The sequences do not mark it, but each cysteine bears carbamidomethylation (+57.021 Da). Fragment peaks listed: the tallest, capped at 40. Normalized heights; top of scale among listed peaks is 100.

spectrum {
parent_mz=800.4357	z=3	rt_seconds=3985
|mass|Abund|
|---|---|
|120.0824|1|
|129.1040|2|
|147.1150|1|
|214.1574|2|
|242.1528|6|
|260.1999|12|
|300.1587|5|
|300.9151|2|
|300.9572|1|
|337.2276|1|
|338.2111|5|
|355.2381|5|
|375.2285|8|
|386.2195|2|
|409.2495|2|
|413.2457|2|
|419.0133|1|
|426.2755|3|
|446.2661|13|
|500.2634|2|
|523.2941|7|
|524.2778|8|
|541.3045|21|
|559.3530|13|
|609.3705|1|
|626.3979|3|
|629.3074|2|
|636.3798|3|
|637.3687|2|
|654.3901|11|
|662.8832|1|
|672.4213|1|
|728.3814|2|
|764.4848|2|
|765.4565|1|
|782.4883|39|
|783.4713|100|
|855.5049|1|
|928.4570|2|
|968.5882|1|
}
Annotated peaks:
y(3) 386.2195
y(4) 500.2634
y(5) 629.3074
y(6) 728.3814
y(8) 928.4570
b(8) 855.5049
b(9) 968.5882
b(12)^2 662.8832
imm F 120.0824
Matches:
#1 KDIVSIAQILNEFEAVENPNR (confidence 90%)
Modifications: none | Chemical formula: C105H171N29O35 | Calculated monoisotopic mass: 2398.2492 Da | Bonds covered: 8 of 20 | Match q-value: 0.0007 | From protein: Deoxyguanosinetriphosphate triphosphohydrolase (RAK27_15375, A0AAW9K611) | Organism: Carnobacterium maltaromaticum | Observed mass: 2398.285 Da

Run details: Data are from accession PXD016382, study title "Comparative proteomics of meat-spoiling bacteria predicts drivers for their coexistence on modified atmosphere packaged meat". Sample details: material: bacterial cells; medium: meat simulation medium; time: exponential growth phase. Digestion protease: trypsin. Instrument: Q Exactive HF-X (fragmentation by HCD).